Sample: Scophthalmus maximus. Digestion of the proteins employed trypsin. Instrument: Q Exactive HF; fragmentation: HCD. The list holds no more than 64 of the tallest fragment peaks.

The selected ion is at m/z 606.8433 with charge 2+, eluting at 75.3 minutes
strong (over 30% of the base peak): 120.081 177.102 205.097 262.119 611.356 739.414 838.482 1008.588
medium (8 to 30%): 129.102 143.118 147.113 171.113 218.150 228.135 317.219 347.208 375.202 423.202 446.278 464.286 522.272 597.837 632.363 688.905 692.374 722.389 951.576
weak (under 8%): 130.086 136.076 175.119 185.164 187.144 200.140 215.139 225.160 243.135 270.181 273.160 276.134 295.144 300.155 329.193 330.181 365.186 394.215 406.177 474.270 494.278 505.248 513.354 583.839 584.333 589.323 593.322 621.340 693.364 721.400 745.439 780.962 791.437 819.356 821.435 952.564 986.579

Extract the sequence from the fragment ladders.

The 2+ precursor at m/z 606.8433 corresponds to a neutral mass of 1211.672 Da.

Stepping through the y ions from the C-terminus, beginning from water plus a proton (19.018):
y1 147.113: +128.095 = K
y2 218.150: +71.037 = A
y3 317.219: +99.069 = V
y4 464.286: +147.067 = F
y5 611.356: +147.070 = F
y6 739.414: +128.058 = Q
y7 838.482: +99.068 = V
y9 1008.588: +170.106 = perhaps A + V, or G + L/I (order unknown)
MH+ minus the last y ion: 204.09 = perhaps F + G (order unknown)

b ions read from the N-terminal end; the starting point is a proton (1.007):
b2 205.097: +204.090 = perhaps F + G (order unknown)
b3 262.119: +57.022 = G
b4 375.202: +113.083 = L/I
b5 474.270: +99.068 = V

Reading, N- to C-terminus: (204.090 Da)GLVQFFVAK (unresolved stretches are given as masses). Read L as L or I.

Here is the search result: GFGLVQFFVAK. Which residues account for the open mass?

204.090: GF, 204.090 by calculation
The whole peptide comes to 1211.670 Da, against 1211.672 measured.

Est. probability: 99%
Matched peaks:
y1: 147.113
y2: 218.150
y3: 317.219
y4: 464.286
y5: 611.356
y6: 739.414
y7: 838.482
y9: 1008.588
b2: 205.097
b3: 262.119
b4: 375.202
b5: 474.270
y1-H2O: 129.102
y1-NH3: 130.086
y2-H2O: 200.140
y4-H2O: 446.278
y6-NH3: 722.389
a2: 177.102
a4: 347.208
precursor-H2O++: 597.837
int(GL-CO): 143.118
int(GL): 171.113
int(VQ): 228.135
int(GLV): 270.181
int(QF): 276.134
int(FF): 295.144
int(FFV): 394.215
int(QFF): 423.202
int(VQFF): 522.272
F immonium: 120.081